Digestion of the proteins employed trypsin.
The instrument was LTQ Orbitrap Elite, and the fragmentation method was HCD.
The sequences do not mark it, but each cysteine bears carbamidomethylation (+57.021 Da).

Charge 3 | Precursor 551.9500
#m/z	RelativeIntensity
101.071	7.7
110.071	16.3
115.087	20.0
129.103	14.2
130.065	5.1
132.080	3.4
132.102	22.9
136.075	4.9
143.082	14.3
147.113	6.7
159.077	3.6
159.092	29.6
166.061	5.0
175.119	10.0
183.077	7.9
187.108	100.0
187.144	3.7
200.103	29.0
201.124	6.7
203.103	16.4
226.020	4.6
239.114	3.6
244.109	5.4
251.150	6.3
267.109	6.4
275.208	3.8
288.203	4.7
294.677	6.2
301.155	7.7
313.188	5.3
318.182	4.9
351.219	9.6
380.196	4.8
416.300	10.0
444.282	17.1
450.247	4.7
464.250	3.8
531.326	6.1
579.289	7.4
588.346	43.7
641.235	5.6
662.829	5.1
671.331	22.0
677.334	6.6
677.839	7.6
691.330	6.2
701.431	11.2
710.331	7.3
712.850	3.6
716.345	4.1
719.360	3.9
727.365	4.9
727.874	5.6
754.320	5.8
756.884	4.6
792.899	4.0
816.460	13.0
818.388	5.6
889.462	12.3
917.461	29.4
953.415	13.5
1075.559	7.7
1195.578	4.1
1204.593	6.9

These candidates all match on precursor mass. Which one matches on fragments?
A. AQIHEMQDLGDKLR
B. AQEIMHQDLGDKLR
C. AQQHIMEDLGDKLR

AQIHEMQDLGDKLR, labeled A. A count of matched b and y ions gives 19 for A, 13 for B and 12 for C.

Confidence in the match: firm, 99%
Fragment assignments: 101.071 is immonium Q, 110.071 is immonium H, 175.119 is y1, 183.077 is b2-17, 200.103 is b2, 288.203 is y2, 294.677 is y5(2+), 313.188 is b3, 351.219 is y6(2+), 380.196 is int(IHE), 416.300 is y3, 450.247 is b4, 464.250 is y8-17(2+), 531.326 is y4, 579.289 is b5, 588.346 is y5, 671.331 is y11(2+), 701.431 is y6, 710.331 is b6, 719.360 is y12-17(2+), 727.874 is y12(2+), 816.460 is y7, 953.415 is b8, 1075.559 is y9, 1204.593 is y10